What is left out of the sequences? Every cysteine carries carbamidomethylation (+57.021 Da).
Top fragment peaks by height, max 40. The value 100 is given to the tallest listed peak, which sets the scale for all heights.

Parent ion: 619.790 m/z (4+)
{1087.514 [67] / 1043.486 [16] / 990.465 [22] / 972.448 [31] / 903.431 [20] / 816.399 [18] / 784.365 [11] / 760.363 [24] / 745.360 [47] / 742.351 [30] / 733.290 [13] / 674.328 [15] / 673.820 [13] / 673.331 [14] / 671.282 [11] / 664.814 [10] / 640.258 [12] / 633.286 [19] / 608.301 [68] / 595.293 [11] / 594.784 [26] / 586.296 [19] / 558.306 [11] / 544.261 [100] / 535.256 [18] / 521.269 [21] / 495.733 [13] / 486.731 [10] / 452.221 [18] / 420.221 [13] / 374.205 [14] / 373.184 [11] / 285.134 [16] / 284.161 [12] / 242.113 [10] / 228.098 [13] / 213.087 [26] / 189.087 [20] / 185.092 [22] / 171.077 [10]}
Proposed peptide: STIFHSSPDASGTTPSSAHSTTSGR (prob. 0.99)
Modifications: none; Calculated mass: 2475.1262 Da; Share of listed intensity explained: 86%; Cleavages seen: 16 of 24; Protein match: Mucin-12 (MUC12, Q9UKN1); Species: Homo sapiens
Peak annotations: 171.077 [b2-H2O], 185.092 [int(SP)], 189.087 [b2], 213.087 [int(PD)], 284.161 [b3-H2O], 285.134 [int(FH)], 373.184 [y7^2], 420.221 [y4], 452.221 [y9^2], 495.733 [y10^2], 521.269 [y5], 535.256 [y11-H2O^2], 544.261 [y11^2], 558.306 [a5], 586.296 [b5], 594.784 [y12^2], 608.301 [y6], 664.814 [y14-H2O^2], 673.331 [b6], 673.820 [y14^2], 674.328 [y14^2 isotope], 742.351 [b7-H2O], 745.360 [y7], 760.363 [b7], 816.399 [y8], 903.431 [y9], 972.448 [b9], 990.465 [y10], 1043.486 [b10], 1087.514 [y11]

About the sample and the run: Derived from Homo sapiens. Experimental condition: material: colon mucosa biopsy (sigmoid); clinical group: ulcerative colitis (non-inflamed tissue); method: nanoLC C18, Q Exactive Plus, positive DDA, label-free. Proteins were digested with trypsin. The method of fragmentation was HCD.